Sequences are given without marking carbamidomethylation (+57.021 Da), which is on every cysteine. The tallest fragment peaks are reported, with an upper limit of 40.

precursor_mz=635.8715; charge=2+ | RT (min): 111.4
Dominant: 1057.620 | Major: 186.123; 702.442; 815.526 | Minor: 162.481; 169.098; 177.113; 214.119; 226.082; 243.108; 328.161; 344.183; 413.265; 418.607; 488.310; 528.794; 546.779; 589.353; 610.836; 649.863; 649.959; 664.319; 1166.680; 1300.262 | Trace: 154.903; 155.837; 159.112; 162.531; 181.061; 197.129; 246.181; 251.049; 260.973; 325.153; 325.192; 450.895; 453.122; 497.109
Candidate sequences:
* NVNQILTEIVK - 99%
Mods: none; Calculated monoisotopic mass: 1269.7293 Da; Error: -0.6 ppm; Order not fixed by the main ion series: N1-V2, E8-I9, V10-K11
Peak identities:
186.123: a2
214.119: b2
243.108: internal-NQ
246.181: y2
328.161: b3
344.183: internal-LTE
488.310: y4
589.353: y5
702.442: y6
815.526: y7
1057.620: y9

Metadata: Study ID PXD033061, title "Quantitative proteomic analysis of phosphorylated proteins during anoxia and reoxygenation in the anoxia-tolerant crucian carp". The specimen is from Carassius carassius. Experimental condition: material: brain; extract: phosphopeptides (TiO2 enrichment). Cleavage enzyme: trypsin. Spectra from Q Exactive.